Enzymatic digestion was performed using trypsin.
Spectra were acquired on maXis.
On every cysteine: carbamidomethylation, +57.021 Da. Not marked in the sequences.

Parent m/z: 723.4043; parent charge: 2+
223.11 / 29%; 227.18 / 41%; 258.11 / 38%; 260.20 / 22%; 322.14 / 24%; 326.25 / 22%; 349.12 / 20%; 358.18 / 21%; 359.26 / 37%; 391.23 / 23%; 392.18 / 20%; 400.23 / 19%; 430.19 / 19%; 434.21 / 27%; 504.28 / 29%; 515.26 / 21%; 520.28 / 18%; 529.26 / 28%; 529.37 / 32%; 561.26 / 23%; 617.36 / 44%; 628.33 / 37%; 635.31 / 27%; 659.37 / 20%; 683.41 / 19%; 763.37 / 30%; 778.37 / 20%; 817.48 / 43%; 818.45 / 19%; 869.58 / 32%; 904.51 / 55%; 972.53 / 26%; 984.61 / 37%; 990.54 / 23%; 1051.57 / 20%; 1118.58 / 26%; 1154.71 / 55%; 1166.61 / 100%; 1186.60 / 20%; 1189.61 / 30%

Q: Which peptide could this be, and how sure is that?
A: SGM(+15.99)GIDNLLGIVLK
Probability: 0.99
Also possible: n/a

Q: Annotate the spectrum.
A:
y2 260.20
internal IVL 326.25
b4 349.12
y3 359.26
y5 529.37
y8 869.58
y9 984.61
y11 1154.71
b12 1186.60

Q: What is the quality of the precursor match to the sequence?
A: Expected m/z 723.4053; deviation -1.3 ppm.

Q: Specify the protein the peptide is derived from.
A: DExH-box ATP-dependent RNA helicase DExH11 (SKI2, F4JAA5), residues 930 to 943; the same sequence is also encoded elsewhere (other genes: 4).

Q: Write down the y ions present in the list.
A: y2, y3, y5, y8, y9 and y11.